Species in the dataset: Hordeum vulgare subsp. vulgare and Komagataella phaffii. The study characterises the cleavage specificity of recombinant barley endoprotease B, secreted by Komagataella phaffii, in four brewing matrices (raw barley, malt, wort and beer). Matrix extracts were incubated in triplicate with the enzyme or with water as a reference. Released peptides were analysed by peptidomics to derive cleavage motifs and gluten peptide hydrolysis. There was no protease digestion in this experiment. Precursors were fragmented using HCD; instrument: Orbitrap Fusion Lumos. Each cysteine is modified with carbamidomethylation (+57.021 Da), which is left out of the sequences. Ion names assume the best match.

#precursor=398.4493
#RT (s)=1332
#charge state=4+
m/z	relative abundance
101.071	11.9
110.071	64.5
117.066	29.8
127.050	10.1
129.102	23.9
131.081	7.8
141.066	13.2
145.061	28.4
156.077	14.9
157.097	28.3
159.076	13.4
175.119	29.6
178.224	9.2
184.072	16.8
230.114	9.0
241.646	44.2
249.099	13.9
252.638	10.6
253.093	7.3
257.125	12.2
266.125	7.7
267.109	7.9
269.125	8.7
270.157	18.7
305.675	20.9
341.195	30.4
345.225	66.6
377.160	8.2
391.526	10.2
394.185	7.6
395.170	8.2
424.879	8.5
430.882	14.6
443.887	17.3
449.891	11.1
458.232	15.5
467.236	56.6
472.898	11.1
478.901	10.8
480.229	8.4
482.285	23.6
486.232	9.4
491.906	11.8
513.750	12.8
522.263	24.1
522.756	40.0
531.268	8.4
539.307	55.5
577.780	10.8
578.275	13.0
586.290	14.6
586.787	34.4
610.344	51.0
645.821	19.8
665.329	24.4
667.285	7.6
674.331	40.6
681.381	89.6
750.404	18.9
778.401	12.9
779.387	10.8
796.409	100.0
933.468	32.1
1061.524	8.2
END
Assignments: 175.119 = y(1)+ +R, 345.225 = y(3)+ +GI, 482.285 = y(4)+ +H, 241.646 = y(4)++, 539.307 = y(5)+ +G, 270.157 = y(5)++, 610.344 = y(6)+ +A, 305.675 = y(6)++, 681.381 = y(7)+ +A, 341.195 = y(7)++, 796.409 = y(8)+ +D, 933.468 = y(9)+ +H, 467.236 = y(9)++, 1061.524 = y(10)+ +Q, 531.268 = y(10)++, 645.821 = y(12)++ +TQ, 430.882 = y(12)+++, 674.331 = y(13)++ +G, 449.891 = y(13)+++, 478.901 = y(14)+++ +S, 157.097 = b(2)+ +VG, 472.898 = b(15)+++, 778.401 = y(8)-H2O+, 779.387 = y(8)-NH3+, 458.232 = y(9)-H2O++, 522.263 = y(10)-H2O++, 522.756 = y(10)-NH3++, 586.290 = y(11)-H2O++, 586.787 = y(11)-NH3++, 665.329 = y(13)-H2O++, 129.102 = a(2)+, 117.066 = internal GS-CO, 127.050 = internal GS-H2O, 131.081 = internal GT-CO, 141.066 = internal GT-H2O, 145.061 = internal GS, 159.076 = internal GT, 230.114 = internal TQ, 253.093 = internal HD, 257.125 = internal QQ, 266.125 = internal QH, 394.185 = internal QQH, 395.170 = internal HDAA, 101.071 = imm. Q, 110.071 = imm. H
Interpretation: VGSGTQQHDAAGHGIR (confidence 99%)
Chemical formula: C64H103N25O23; Explained intensity: 85%; Bond coverage: 12 of 15; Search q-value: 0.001; Source protein: Predicted protein (LOC123446525, F2ECH4); Species: Hordeum vulgare; Measured neutral mass: 1589.768 Da